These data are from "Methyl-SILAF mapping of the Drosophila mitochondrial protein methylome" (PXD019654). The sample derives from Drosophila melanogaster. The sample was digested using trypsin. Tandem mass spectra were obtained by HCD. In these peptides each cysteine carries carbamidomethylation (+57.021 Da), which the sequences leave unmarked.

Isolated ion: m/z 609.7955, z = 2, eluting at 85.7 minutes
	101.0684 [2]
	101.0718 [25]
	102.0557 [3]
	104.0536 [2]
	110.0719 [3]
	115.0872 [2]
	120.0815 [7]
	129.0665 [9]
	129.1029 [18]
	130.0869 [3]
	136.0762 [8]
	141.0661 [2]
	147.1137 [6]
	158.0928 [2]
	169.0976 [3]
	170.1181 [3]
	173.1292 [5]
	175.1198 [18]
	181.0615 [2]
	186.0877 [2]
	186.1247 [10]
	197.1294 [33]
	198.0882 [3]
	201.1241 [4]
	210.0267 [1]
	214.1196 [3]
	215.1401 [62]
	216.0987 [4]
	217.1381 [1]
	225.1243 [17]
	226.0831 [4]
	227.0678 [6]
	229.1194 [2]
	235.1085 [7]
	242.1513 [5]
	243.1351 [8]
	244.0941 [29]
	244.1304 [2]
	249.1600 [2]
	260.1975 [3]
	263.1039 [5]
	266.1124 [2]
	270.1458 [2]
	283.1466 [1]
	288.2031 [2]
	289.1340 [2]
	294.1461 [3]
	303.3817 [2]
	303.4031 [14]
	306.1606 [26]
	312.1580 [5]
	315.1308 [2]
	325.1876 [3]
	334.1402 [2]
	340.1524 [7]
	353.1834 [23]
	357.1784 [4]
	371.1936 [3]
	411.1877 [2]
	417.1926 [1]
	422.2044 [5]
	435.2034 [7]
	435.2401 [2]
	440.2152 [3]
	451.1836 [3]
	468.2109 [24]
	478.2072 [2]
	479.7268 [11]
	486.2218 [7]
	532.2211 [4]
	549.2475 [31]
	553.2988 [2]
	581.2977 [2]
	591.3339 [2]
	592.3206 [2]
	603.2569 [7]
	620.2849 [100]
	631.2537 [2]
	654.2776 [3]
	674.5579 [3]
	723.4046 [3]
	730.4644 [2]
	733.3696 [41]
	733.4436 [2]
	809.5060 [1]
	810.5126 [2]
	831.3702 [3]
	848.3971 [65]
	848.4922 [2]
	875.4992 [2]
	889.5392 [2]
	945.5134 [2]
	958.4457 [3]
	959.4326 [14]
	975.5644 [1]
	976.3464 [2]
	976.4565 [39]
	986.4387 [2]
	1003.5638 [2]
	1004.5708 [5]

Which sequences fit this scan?
EIQDIANEMR
P(correct): 99%

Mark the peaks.
* 101.0718 = imm(Q)
* 102.0557 = a1
* 104.0536 = imm(M)
* 158.0928 = y1-NH3
* 175.1198 = y1
* 186.0877 = internal-AN
* 201.1241 = internal-DI-CO
* 215.1401 = a2
* 216.0987 = internal-QD-CO
* 225.1243 = b2-H2O
* 229.1194 = internal-DI
* 242.1513 = internal-IQ
* 243.1351 = b2
* 244.0941 = internal-QD
* 289.1340 = y2-NH3
* 306.1606 = y2
* 315.1308 = internal-ANE
* 353.1834 = b3-H2O
* 357.1784 = internal-IQD
* 371.1936 = b3
* 417.1926 = y3-H2O
* 435.2034 = y3
* 468.2109 = b4-H2O
* 479.7268 = y8-H2O(2+)
* 486.2218 = b4
* 532.2211 = y4-NH3
* 549.2475 = y4
* 581.2977 = b5-H2O
* 603.2569 = y5-NH3
* 620.2849 = y5
* 733.3696 = y6
* 831.3702 = y7-NH3
* 848.3971 = y7
* 958.4457 = y8-H2O
* 959.4326 = y8-NH3
* 976.4565 = y8

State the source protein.
Mitochondrial proton/calcium exchanger protein (Letm1, P91927), residues 871 to 880.

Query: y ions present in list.
y1, y2, y3, y4, y5, y6, y7 and y8.